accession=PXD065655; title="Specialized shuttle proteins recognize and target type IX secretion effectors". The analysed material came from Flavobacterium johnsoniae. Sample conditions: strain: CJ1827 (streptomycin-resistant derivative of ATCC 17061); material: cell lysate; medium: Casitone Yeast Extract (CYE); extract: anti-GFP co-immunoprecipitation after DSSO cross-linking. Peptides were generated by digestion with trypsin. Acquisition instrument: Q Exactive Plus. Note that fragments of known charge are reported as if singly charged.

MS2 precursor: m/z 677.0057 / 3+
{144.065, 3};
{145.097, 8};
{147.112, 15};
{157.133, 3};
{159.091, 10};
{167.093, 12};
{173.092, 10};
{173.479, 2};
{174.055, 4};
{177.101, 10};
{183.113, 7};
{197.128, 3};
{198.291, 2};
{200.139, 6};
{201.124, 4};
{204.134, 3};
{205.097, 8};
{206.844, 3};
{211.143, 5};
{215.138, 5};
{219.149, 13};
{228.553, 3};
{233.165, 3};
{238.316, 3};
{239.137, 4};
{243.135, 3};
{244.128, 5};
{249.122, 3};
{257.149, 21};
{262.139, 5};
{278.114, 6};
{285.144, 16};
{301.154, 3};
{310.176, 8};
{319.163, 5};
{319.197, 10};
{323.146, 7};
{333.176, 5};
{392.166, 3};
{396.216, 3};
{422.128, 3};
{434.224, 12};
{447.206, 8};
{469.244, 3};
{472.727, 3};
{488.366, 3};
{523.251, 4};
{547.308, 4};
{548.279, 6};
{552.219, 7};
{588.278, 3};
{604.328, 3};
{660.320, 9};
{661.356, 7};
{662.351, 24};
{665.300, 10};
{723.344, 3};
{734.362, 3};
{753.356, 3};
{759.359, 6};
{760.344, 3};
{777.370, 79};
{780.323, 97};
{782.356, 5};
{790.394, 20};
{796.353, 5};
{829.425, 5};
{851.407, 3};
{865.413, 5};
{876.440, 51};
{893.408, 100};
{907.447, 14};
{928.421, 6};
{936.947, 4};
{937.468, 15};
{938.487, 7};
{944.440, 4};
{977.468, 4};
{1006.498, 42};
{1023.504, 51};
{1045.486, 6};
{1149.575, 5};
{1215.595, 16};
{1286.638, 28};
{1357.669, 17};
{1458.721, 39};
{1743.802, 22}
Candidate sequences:
1. [Carbamidomethyl]-HQDNLDLLFVDGNTATAK (confidence 40%)
2. H[Carbamidomethyl]QDNLDLLFVDGNTATAK (confidence 35%)
The fragments leave the site open.
Precursor neutral mass: 2027.995 Da
Marked peaks (top candidate): 147.112 y1+, 319.197 y3+, 662.351 y7+, 777.370 y8+, 876.440 y9+, 1023.504 y10+, 323.146 b2+, 552.219 b4+, 665.300 b5+, 780.323 b6+, 893.408 b7+, 447.206 b7++, 1006.498 b8+, 200.139 y2-H2O+, 201.124 y2-NH3+, 759.359 y8-H2O+, 760.344 y8-NH3+, 167.093 a1+, 865.413 a7+, 145.097 internal TA-CO, 173.092 internal TA, 244.128 internal ATA